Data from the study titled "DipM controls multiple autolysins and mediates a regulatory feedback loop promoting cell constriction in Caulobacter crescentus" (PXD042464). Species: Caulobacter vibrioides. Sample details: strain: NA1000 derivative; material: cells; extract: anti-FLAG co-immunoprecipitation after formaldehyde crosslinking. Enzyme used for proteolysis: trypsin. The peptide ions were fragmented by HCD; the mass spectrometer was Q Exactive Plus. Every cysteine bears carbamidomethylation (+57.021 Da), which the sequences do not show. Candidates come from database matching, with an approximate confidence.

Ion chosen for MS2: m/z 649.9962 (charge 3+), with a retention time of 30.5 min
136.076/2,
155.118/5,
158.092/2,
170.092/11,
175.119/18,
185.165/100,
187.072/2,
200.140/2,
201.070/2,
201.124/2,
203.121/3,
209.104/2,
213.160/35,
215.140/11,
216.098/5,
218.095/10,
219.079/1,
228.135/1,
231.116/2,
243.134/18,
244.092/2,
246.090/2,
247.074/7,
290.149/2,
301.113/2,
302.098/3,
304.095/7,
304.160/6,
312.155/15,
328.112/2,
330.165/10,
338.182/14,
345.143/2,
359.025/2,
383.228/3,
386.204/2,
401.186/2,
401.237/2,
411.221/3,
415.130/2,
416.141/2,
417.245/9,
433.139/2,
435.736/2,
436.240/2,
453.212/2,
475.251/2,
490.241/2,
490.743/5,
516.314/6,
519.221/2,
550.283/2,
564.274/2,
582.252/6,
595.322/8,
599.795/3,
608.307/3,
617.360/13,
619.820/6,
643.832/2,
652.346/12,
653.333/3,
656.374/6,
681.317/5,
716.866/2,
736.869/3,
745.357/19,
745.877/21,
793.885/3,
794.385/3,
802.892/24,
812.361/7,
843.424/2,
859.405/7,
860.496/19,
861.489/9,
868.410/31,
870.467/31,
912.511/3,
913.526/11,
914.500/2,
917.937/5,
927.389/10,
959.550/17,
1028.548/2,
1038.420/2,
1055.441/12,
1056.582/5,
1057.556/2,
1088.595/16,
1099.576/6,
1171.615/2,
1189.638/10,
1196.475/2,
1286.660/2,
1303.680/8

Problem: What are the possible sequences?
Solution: LVMDGENTEVDKTVIER
Probability correct: 99%

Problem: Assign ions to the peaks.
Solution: 175.119 [y(1)], 304.160 [y(2)], 417.245 [y(3)], 516.314 [y(4)], 617.360 [y(5)], 959.550 [y(8)], 1088.595 [y(9)], 1189.638 [y(10)], 595.322 [y(10)^2], 1303.680 [y(11)], 652.346 [y(11)^2], 716.866 [y(12)^2], 802.892 [y(14)^2], 868.410 [y(15)^2], 917.937 [y(16)^2], 213.160 [b(2)], 158.092 [y(1)-17], 1286.660 [y(11)-17], 643.832 [y(11)-17^2], 736.869 [y(13)-17^2], 793.885 [y(14)-18^2], 794.385 [y(14)-17^2], 859.405 [y(15)-18^2], 185.165 [a(2)], 187.072 [int(GE)], 201.124 [int(TV)], 203.121 [int(VM-28)], 215.140 [int(IE-28)], 216.098 [int(NT)], 219.079 [int(MD-28)], 231.116 [int(VM)], 243.134 [int(IE)], 244.092 [int(EN)], 247.074 [int(MD)], 301.113 [int(GEN)], 302.098 [int(DGE)], 304.095 [int(MDG)], 312.155 [int(TEV-18)], 330.165 [int(TEV)], 416.141 [int(DGEN)], 433.139 [int(MDGE)]

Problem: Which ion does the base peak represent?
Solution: The peak at m/z 185.165 is a(2): the first 2 residues (LV), charge 1+, minus CO.

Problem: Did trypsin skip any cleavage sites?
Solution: Total missed: 1 (after K12).